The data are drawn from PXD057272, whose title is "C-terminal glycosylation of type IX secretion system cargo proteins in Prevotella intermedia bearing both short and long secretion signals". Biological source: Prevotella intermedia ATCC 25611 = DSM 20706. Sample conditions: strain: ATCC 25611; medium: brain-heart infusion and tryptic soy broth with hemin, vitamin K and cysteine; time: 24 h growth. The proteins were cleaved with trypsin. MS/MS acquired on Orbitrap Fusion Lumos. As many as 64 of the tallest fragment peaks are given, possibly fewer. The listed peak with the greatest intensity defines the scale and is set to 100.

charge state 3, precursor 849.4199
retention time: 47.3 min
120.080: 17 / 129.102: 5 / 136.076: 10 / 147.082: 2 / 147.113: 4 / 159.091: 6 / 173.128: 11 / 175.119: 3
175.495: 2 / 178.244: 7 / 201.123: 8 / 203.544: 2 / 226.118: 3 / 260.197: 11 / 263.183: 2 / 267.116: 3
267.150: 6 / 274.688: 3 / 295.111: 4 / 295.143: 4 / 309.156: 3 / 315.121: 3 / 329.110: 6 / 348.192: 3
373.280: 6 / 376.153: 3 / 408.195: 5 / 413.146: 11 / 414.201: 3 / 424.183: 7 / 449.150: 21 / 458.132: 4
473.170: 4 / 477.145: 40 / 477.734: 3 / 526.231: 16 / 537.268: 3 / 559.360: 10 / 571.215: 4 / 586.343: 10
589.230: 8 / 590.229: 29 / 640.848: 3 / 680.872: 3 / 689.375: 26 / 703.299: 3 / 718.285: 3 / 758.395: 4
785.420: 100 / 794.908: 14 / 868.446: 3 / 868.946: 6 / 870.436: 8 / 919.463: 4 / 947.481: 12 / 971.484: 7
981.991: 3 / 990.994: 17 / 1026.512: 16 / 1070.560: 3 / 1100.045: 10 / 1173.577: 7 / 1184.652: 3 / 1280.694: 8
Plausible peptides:
1. SIFFASGTFPQTYEVGIDASRPR (90%)
Calculated monoisotopic mass: 2545.2601 Da | Precursor error: -8.7 ppm | Share of listed intensity explained: 26% | Cleavages seen: 9 of 22 | Neutral mass: 2545.238 Da | Residues whose order the peaks leave open: S1-I2, G7-T8, P10-D18, A19-P22
Interpreted peaks:
120.080 → immonium F
990.994 → y18++
1026.512 → y19++
794.908 → y14++
947.481 → y17++
173.128 → a2
1100.045 → y20++
136.076 → immonium Y
586.343 → y5
201.123 → b2
1173.577 → y21++
868.946 → y15++ 13C
981.991 → y18-H2O++
348.192 → b3
175.119 → y1
868.446 → y15++